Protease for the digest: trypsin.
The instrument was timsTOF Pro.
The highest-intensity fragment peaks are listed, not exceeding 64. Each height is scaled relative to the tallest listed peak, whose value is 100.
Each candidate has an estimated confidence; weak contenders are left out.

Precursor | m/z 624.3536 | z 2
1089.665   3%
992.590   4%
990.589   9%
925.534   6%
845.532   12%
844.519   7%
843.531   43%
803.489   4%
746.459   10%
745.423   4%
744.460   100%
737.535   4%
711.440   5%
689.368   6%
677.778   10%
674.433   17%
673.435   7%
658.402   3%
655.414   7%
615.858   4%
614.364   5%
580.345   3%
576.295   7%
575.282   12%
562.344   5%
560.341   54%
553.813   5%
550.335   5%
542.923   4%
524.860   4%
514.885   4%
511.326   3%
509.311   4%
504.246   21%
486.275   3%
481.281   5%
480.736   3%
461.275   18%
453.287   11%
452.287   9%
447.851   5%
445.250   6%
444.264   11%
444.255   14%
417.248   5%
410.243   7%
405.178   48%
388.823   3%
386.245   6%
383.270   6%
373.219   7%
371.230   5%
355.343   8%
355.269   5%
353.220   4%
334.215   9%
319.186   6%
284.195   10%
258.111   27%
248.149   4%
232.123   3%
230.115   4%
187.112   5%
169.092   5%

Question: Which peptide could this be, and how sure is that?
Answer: {"[Carbamyl]-DVFVAIVQSVK": "highly likely"}

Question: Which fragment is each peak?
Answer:
ion	m/z
y7	744.460
y5	560.341
b3	405.178
y8	843.531
b2	258.111
b4	504.246
y4	461.275
b5	575.282
internal VAI	284.195
y9	990.589
y6-H2O	655.414
y6	673.435
internal VFVA	417.248
a2	230.115
y10	1089.665

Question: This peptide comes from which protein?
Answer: Annexin A6 (ANXA6, A0AC11BTE7), residues 668 to 678; the same sequence is also encoded elsewhere (other genes: 1).

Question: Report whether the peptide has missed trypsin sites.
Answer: There are none.

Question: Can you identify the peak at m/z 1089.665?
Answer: At m/z 1089.665: y10, corresponding to the last 10 residues (VFVAIVQSVK), charge 1+.

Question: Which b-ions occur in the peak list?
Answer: b2, b3, b4 and b5.